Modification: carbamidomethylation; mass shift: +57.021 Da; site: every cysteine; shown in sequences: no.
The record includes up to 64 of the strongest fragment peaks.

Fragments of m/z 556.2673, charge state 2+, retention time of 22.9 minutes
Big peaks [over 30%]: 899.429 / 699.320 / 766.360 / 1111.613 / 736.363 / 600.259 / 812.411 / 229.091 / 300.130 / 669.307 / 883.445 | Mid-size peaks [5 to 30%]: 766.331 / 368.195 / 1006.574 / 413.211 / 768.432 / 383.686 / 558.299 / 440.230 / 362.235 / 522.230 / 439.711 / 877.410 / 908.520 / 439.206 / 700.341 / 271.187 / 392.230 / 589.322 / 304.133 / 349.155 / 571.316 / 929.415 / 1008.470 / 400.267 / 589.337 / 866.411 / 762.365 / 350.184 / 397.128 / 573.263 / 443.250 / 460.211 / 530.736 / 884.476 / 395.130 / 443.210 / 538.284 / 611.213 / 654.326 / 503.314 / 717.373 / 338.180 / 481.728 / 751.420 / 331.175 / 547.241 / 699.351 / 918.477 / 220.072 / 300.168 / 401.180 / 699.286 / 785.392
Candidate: NNAIVCNIGH [99%]
Mass error: -3.6 ppm
Share of listed intensity explained: 35%
Bond coverage: 6 of 9
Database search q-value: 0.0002
Source protein: Adenosylhomocysteinase (ahcY, Q9ABH0)
Location: 325-334
Protein's organism: Caulobacter vibrioides
Peptide ends: one end was not made by the enzyme
Residues whose order the peaks leave open: N7-I8, G9-H10
Peak labels: b8 at 899.429, y6 at 699.320, y5 at 600.259, y7 at 812.411, b2 at 229.091, b3 at 300.130, y8 at 883.445, b4 at 413.211, y4 at 440.230, y8-NH3 at 866.411

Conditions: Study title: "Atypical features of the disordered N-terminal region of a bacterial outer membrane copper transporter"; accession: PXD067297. Derived from Caulobacter vibrioides NA1000. Recorded for this sample: strain: NA1000; medium: PYE. Digested with trypsin. Source instrument: timsTOF Pro.